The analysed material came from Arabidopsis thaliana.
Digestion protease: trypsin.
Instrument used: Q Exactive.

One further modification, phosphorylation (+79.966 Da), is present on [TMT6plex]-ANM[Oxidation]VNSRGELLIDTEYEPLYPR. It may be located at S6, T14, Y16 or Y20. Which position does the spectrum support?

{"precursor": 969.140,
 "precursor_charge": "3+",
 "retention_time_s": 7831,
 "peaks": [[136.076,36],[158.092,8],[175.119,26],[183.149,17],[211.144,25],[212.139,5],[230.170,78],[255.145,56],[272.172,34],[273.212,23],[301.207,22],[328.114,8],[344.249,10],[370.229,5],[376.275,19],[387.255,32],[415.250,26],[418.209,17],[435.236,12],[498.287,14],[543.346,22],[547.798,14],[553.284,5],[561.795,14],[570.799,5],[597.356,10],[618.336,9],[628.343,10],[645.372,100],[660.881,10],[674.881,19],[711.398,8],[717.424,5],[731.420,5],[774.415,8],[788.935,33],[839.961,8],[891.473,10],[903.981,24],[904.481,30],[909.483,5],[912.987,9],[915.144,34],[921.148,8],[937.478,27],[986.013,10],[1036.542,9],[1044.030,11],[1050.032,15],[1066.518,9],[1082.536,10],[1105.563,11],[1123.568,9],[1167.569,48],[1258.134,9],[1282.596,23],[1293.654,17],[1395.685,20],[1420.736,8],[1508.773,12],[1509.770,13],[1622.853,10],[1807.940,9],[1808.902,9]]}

Modified at S6: [TMT6plex]-ANM[Oxidation]VNS[Phospho]RGELLIDTEYEPLYPR. Take y9 at 1167.569, y10 at 1282.596 and y11 at 1395.685: this evidence fits S6 and not T14. ion(s): y7 at 937.478, y9 at 1167.569 and y10 at 1282.596 | fits: S6 | does not fit: Y16. y5 at 645.372, y7 at 937.478 and y9 at 1167.569 can be matched with the modification on S6, but not with it on Y20.

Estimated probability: 99%
Identified fragments: imm. Y = 136.08 | y1-NH3 = 158.09 | y1 = 175.12 | int. PL-CO = 183.15 | int. PL = 211.14 | cleaved tag = 230.17 | y2-NH3 = 255.15 | y2 = 272.17 | a1 = 273.21 | b1 = 301.21 | a2 = 387.26 | b2 = 415.25 | y3-NH3 = 418.21 | y3 = 435.24 | b3-CH4SO = 498.29 | b4-CH4SO = 597.36 | y5-NH3 = 628.34 | y5 = 645.37 | b5-CH4SO = 711.40 | y6 = 774.42 | y7 = 937.48 | y8 = 1066.52 | y19-H3PO4^2 = 1123.57 | y9 = 1167.57 | y10 = 1282.60 | y11 = 1395.69 | y12 = 1508.77 | y12 iso1 = 1509.77